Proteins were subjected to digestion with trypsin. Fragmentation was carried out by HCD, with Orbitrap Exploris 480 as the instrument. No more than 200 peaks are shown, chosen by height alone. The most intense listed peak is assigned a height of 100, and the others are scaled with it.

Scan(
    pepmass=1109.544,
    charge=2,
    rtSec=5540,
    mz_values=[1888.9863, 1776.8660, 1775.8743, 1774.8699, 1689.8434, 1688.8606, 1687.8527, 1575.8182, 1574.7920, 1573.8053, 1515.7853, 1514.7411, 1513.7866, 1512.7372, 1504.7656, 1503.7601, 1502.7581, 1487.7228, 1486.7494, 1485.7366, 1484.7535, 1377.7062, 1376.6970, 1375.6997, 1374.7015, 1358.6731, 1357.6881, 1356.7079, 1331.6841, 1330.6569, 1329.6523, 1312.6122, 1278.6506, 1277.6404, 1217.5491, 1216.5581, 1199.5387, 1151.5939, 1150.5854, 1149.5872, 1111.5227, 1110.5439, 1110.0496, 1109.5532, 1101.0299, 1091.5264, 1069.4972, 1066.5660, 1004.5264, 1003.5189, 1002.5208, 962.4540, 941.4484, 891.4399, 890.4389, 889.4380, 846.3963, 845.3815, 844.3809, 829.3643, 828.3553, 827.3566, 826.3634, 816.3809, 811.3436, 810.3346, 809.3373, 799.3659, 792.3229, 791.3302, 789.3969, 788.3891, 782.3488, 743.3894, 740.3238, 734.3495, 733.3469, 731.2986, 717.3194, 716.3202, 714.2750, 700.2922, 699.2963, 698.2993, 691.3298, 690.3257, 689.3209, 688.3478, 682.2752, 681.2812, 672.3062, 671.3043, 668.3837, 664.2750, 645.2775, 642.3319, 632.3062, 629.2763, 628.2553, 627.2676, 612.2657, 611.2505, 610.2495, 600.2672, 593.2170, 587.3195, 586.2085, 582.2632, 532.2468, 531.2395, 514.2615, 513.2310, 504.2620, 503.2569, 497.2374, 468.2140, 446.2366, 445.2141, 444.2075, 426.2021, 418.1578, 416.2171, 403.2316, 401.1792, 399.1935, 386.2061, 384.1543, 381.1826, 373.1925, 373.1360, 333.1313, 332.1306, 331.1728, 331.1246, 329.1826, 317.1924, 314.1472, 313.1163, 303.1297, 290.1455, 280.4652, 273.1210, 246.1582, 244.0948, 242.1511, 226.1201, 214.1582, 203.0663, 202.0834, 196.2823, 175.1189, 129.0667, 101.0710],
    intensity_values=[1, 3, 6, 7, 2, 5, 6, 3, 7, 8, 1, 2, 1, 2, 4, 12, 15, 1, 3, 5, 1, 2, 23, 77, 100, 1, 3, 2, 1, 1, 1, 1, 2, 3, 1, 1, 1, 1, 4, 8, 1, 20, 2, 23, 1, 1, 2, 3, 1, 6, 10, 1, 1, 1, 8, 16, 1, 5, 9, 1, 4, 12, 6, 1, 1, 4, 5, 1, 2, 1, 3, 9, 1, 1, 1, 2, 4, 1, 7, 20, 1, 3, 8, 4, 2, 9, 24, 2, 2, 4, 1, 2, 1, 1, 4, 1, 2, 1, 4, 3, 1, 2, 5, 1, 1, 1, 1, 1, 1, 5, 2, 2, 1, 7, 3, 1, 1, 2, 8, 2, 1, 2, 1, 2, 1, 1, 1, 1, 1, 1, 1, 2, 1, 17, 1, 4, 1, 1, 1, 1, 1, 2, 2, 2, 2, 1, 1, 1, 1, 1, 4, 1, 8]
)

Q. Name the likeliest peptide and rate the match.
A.
1) SDQLSNAQPQFLTVGEGEAAR, 0.99

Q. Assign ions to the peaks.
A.
101.0710  immonium Q
175.1189  y(1)
202.0834  int SN
203.0663  b(2)
226.1201  int QP
242.1511  int QL
244.0948  int DQ
246.1582  y(2)
273.1210  int SNA
303.1297  a(3)
313.1163  b(3)-H2O
314.1472  int NAQ
317.1924  y(3)
329.1826  int QLS
331.1246  b(3)
332.1306  b(3) iso1
333.1313  b(3) iso2
373.1360  int GEGE
386.2061  int LSNA
401.1792  int SNAQ
416.2171  a(4)
426.2021  b(4)-H2O
444.2075  b(4)
445.2141  b(4) iso1
446.2366  y(4)
503.2569  y(5)
504.2620  y(5) iso1
513.2310  b(5)-H2O
531.2395  b(5)
532.2468  b(5) iso1
587.3195  int PQFLT
627.2676  b(6)-H2O
628.2553  b(6)-NH3
632.3062  y(6)
645.2775  b(6)
671.3043  y(7)-H2O
672.3062  y(7)-H2O iso1
689.3209  y(7)
690.3257  y(7) iso1
691.3298  y(7) iso2
699.2963  b(7)-NH3
716.3202  b(7)
717.3194  b(7) iso1
788.3891  y(8)
789.3969  y(8) iso1
816.3809  a(8)
826.3634  b(8)-H2O
827.3566  b(8)-NH3
828.3553  b(8)-NH3 iso1
829.3643  b(8)-NH3 iso2
844.3809  b(8)
845.3815  b(8) iso1
889.4380  y(9)
890.4389  y(9) iso1
891.4399  y(9) iso2
1002.5208  y(10)
1003.5189  y(10) iso1
1004.5264  y(10) iso2
1069.4972  b(10)
1101.0299  precursor-NH3^2+
1149.5872  y(11)
1150.5854  y(11) iso1
1151.5939  y(11) iso2
1199.5387  b(11)-NH3
1216.5581  b(11)
1277.6404  y(12)
1278.6506  y(12) iso1
1312.6122  b(12)-NH3
1329.6523  b(12)
1330.6569  b(12) iso1
1357.6881  y(13)-NH3
1374.7015  y(13)
1375.6997  y(13) iso1
1376.6970  y(13) iso2
1377.7062  y(13) iso3
1484.7535  y(14)-H2O
1485.7366  y(14)-NH3
1486.7494  y(14)-NH3 iso1
1502.7581  y(14)
1503.7601  y(14) iso1
1504.7656  y(14) iso2
1512.7372  b(14)-NH3
1573.8053  y(15)
1687.8527  y(16)
1688.8606  y(16) iso1
1774.8699  y(17)
1775.8743  y(17) iso1
1776.8660  y(17) iso2